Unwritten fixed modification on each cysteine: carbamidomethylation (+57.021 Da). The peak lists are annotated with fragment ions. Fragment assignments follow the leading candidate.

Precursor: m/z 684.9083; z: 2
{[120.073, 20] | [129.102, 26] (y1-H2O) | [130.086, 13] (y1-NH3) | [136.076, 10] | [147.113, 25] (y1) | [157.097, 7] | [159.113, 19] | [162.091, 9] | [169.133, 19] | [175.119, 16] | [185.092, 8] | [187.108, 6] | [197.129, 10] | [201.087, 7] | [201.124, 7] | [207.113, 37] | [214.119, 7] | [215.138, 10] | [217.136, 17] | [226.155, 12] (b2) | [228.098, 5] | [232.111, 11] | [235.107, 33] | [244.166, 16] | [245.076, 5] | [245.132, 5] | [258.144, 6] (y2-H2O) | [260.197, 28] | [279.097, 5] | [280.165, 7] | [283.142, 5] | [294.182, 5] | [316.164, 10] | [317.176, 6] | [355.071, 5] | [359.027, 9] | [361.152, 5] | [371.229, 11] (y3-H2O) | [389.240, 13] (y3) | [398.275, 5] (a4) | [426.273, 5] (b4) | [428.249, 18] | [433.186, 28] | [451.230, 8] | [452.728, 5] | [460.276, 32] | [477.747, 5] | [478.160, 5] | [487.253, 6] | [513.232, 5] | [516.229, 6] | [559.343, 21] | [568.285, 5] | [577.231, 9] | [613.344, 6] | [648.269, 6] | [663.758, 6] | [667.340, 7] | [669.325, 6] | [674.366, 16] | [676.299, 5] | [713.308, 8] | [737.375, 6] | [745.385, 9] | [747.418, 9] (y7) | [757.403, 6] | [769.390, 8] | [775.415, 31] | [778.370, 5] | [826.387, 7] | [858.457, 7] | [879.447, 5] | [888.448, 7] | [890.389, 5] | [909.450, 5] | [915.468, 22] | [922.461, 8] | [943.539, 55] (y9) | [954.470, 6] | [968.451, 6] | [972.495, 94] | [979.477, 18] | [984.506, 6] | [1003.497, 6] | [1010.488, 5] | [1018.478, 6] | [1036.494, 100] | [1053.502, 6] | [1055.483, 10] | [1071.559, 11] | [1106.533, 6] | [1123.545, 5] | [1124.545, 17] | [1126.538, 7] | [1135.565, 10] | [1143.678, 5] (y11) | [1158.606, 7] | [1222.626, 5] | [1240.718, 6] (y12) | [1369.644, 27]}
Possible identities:
1) KPSIPVIGSTLEK (prob. 90%)
Modifications: none
Molecular formula: C62H109N15O19
Precursor mass error: -0.3 ppm
Matched intensity: 15%
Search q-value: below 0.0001
From protein: NADP-dependent oxidoreductase domain-containing protein (g.49735, A0A1B6EJL6)
Residues: 60-72

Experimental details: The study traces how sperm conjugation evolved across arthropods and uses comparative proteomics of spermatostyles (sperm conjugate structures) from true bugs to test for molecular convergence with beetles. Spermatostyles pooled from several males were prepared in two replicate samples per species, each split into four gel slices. The sample: organism: Cuerna striata; material: spermatostyles (pooled from several males); extract: SDS-PAGE gel slice, in-gel tryptic digest; fraction: gel slice 2. Peptides were produced with trypsin as the protease. Note that the instrument was Orbitrap Fusion Lumos.